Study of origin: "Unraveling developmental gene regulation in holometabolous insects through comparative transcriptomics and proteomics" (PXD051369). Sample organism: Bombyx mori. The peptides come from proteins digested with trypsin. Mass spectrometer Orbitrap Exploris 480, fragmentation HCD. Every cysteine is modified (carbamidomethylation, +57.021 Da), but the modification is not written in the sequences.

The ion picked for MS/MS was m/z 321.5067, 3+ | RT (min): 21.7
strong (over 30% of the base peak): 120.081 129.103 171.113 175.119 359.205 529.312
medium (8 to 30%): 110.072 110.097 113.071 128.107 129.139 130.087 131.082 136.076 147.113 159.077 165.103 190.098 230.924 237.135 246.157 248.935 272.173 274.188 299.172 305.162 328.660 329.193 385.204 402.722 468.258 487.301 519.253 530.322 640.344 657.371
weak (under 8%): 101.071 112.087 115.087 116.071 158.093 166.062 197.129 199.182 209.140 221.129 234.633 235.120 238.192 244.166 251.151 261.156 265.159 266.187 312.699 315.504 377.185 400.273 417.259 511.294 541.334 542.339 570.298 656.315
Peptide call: GTFQERPK 0.99
Elemental formula: C42H67N13O13
Calculated mass: 961.4981 Da
Precursor error: +0.1 ppm
Backbone bonds with an ion: 6 of 7
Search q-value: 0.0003
Protein match: RRM domain-containing protein (692785, A0A8R2GAW2)
Taxon: Bombyx mori
Neutral mass: 961.498 Da
Peak annotations: y1 at 147.113; y2 at 244.166; y3 at 400.273; y4 at 529.312; y4++ at 265.159; y5 at 657.371; y5++ at 329.193; y6++ at 402.722; b2 at 159.077; y1-H2O at 129.103; y1-NH3 at 130.087; y5-NH3 at 640.344; a2 at 131.082; precursor-H2O+++ at 315.504; int TFQ at 377.185; immonium Q at 101.071; immonium R-NH3 at 112.087; immonium F at 120.081